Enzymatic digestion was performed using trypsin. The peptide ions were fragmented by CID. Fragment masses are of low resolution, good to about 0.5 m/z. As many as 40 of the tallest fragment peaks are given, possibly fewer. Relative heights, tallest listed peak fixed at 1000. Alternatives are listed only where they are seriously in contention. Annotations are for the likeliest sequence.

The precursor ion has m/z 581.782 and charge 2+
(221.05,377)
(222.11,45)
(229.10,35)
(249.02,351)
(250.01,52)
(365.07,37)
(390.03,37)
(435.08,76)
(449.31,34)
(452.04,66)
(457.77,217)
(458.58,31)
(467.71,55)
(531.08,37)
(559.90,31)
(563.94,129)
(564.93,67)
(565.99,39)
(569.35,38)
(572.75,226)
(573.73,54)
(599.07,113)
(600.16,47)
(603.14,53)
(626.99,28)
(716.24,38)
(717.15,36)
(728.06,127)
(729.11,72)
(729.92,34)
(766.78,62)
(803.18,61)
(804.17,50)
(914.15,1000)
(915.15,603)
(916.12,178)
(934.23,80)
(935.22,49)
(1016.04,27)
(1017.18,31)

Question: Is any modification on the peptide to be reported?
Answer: No reportable modification.

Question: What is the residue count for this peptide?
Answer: 9 amino acid residues.

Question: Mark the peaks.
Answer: 221.05 (a2) | 249.02 (b2) | 365.07 (y3) | 452.04 (y4) | 457.77 (y7²⁺) | 531.08 (y8²⁺) | 563.94 (b4) | 572.75 (precursor-H2O²⁺) | 599.07 (y5) | 600.16 (y5 isotope) | 728.06 (y6) | 729.11 (y6 isotope) | 914.15 (y7) | 915.15 (y7 isotope) | 1016.04 (b8)

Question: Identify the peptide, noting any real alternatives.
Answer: TFWEFSAFK (0.99)

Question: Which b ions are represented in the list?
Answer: b2, b4 and b8.

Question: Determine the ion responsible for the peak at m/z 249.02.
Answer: The peak at m/z 249.02 belongs to b2, i.e. the first 2 residues (TF), charge 1+.